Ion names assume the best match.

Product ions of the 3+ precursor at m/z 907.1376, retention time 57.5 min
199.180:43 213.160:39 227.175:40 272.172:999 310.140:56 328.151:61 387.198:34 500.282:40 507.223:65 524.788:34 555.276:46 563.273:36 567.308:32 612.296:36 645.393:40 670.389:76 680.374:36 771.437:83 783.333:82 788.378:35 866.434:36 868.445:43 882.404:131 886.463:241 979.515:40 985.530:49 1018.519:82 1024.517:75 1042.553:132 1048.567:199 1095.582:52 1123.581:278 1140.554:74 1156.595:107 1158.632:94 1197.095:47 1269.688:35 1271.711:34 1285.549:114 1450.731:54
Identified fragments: 272.172: y2; 387.198: y3; 500.282: y4; 670.389: y6; 771.437: y7; 886.463: y8; 985.530: y9; 1042.553: y10; 1156.595: y11; 1269.688: y12; 1024.517: b8; 1123.581: b9; 1450.731: b12; 868.445: y8-H2O; 1095.582: a9; 199.180: internal IL-CO; 227.175: internal IL; 310.140: internal PTE-H2O; 328.151: internal PTE; 507.223: internal PFFD; 555.276: internal PTELN; 612.296: internal PTELNG; 783.333: internal PFFDFE
Shortlist:
1) KIPFFDFEVPTELNGVDTGILDPR	0.99
Modified residues: none
Formula: C126H191N29O38
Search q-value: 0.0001
Precursor neutral mass: 2718.391 Da
Residues the ladder does not order: K1-E8, P10-E12, G19-I20, P23-R24

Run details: Protein digestion was performed with trypsin.